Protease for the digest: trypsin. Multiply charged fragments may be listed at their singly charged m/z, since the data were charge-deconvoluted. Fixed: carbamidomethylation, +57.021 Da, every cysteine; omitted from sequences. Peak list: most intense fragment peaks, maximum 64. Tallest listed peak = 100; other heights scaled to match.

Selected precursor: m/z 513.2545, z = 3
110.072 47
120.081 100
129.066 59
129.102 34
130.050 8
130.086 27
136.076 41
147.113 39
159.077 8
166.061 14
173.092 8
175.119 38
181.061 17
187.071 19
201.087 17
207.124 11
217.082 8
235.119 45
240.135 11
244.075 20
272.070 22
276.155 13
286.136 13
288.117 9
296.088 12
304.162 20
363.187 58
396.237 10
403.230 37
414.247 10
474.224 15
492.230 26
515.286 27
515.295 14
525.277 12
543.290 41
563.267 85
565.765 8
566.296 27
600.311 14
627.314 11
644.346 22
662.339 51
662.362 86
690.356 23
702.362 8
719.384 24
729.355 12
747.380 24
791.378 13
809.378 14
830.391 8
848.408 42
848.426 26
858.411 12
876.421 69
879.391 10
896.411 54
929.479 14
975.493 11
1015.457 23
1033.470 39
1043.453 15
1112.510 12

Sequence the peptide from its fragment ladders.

The 3+ precursor ion, m/z 513.2545, has neutral mass 1536.742 Da.

Start at 19.018 (water plus a proton) and follow the y series from the C-terminus:
y1 147.113: +128.095 = K
y2 276.155: +129.042 = E
y3 363.187: +87.032 = S
y4 492.230: +129.043 = E
y5 563.267: +71.037 = A
y6 662.339: +99.072 = V
y7 791.378: +129.039 = E
y8 848.408: +57.030 = G
From the end of the y ladder to the whole peptide (MH+): 689.34 = an open gap

Take a proton (1.007) as the start and read the b series from the N-terminus:
b? 414.247: +413.240 = an open gap
b? 543.290: +129.043 = E
b? 690.356: +147.066 = F
b? 747.380: +57.024 = G
b? 876.421: +129.041 = E
b? 975.493: +99.072 = V

Result: [413.240]EFGEVAESEK, incomplete where a mass is shown.

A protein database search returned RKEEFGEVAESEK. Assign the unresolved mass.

RKE accounts for the 413.240 gap (calc. 413.239).
Whole peptide: calculated 1536.742 Da, measured 1536.742.

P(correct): 99%
Peaks accounted for: 120.08 immonium F, 129.10 y1-H2O, 130.09 y1-NH3, 147.11 y1, 159.08 internal-GE-CO, 173.09 y3-H2O^2, 187.07 internal-GE, 201.09 internal-AE, 217.08 internal-ES, 276.16 y2, 288.12 internal-AES, 363.19 y3, 396.24 b3-H2O, 414.25 b3, 474.22 y4-H2O, 492.23 y4, 515.30 a4, 525.28 b4-H2O, 543.29 b4, 563.27 y5, 662.34 y6, 662.36 a5, 690.36 b5, 719.38 a6, 747.38 b6, 791.38 y7, 830.39 y8-H2O, 848.41 y8, 848.43 a7, 858.41 b7-H2O, 876.42 b7, 975.49 b8